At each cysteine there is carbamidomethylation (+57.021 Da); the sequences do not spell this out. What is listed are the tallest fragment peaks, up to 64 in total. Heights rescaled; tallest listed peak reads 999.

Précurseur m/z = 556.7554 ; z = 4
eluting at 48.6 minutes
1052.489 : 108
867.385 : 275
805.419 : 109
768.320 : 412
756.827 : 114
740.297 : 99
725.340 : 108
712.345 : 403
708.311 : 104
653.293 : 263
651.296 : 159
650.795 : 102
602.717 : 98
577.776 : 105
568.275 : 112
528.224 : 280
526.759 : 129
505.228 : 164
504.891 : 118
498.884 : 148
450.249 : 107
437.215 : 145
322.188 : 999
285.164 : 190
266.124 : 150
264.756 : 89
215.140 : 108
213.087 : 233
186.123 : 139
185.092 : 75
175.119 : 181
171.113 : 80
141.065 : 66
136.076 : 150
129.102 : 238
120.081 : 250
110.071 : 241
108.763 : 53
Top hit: ALHQFDPDM[+15.9949]TGKVDSEDFR (0.99)
PTMs: oxidation on M9
Monoisotopic mass: 2222.9902 Da
Error: +1.0 ppm
Bond coverage: 11 of 18
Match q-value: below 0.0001
Protein: Serine/threonine-protein phosphatase (TGME49_251850, S8GAA8)
Location: 911-929
Taxon: Toxoplasma gondii
Precursor neutral mass: 2222.992 Da
Order not fixed by the main ion series: A1-H3, F5-D6, M9-T10, G11-K12, S15-E16, D17-F18
Ions assigned: 110.071 (H immonium), 120.081 (F immonium), 175.119 (y1), 185.092 (internal DP-CO), 186.123 (internal GK), 213.087 (internal DP), 266.124 (internal HQ), 322.188 (b3), 437.215 (y3), 450.249 (b4), 504.891 (y13+++), 505.228 (y13+++ isotope), 526.759 (y9++), 528.224 (internal HQFD), 568.275 (y10-H2O++), 650.795 (y11++), 651.296 (y11++ isotope), 653.293 (y5), 708.311 (y12++), 712.345 (b6), 756.827 (y13++), 768.320 (y6), 867.385 (y7), 1052.489 (y9)

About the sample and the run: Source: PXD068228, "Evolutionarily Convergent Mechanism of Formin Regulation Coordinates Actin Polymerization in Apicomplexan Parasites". The material is from Toxoplasma gondii ME49. Experimental condition: strain: ME49; extract: in-gel tryptic digest. Protease used: trypsin. The instrument in this experiment was Orbitrap Eclipse.